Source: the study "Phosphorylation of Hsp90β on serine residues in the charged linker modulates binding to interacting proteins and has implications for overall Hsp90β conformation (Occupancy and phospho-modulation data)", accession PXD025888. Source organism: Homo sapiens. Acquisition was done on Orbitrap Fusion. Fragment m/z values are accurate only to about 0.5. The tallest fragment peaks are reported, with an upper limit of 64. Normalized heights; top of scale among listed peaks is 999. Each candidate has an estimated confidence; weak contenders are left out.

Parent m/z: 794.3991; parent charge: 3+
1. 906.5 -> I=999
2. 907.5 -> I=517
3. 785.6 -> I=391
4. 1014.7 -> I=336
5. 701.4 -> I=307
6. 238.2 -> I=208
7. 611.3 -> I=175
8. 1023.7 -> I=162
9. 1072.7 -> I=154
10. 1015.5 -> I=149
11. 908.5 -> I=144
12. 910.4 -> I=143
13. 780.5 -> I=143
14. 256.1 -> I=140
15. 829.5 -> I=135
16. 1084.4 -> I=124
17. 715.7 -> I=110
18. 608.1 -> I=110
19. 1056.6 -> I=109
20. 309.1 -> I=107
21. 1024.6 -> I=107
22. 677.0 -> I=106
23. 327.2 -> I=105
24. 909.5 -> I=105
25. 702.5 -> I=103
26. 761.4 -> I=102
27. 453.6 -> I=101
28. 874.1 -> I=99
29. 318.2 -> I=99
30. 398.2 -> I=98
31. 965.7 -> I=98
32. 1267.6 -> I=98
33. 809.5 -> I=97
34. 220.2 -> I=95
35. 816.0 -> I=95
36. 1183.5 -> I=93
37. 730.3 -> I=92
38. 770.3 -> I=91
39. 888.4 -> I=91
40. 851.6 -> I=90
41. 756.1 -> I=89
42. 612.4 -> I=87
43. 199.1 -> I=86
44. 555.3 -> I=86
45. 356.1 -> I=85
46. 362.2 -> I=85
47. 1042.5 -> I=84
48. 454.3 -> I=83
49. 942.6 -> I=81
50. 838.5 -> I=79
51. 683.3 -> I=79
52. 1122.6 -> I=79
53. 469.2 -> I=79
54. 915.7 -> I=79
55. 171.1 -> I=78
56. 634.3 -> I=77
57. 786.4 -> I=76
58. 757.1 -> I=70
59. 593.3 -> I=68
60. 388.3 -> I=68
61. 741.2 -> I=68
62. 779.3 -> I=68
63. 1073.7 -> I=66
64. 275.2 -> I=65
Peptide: TK[Label:13C(6)15N(2)]PTQAAGPSS[Phospho]PQK[Label:13C(6)15N(2)]PPTPEETK[Label:13C(6)15N(2)]
Certainty: 0.80
Alternatives: TK[Label:13C(6)15N(2)]PTQAAGPS[Phospho]SPQK[Label:13C(6)15N(2)]PPTPEETK[Label:13C(6)15N(2)] (0.20)
Same sequence; the site is what is uncertain.
From protein: DNA repair protein XRCC1 (XRCC1, P18887) | Organism: Homo sapiens
Explained peaks (first sequence): y2 at 256.1, y5 at 611.3, y7 at 809.5, y8 at 906.5, y9 at 1042.5, y11 at 1267.6, y11++ at 634.3, y15++ at 838.5, y16++ at 874.1, y19+++ at 683.3, y20++ at 1072.7, y20+++ at 715.7, b2 at 238.2, y5-H2O at 593.3, y8-H2O at 888.4, y15-H2O++ at 829.5, b2-H2O at 220.2, b16-H3PO4++ at 786.4, b20-H3PO4++ at 1014.7, b3-NH3 or b6++ at 318.2, y20-H3PO4++ or y19++ at 1023.7, y5 M+1 at 612.4, y8 M+1 at 907.5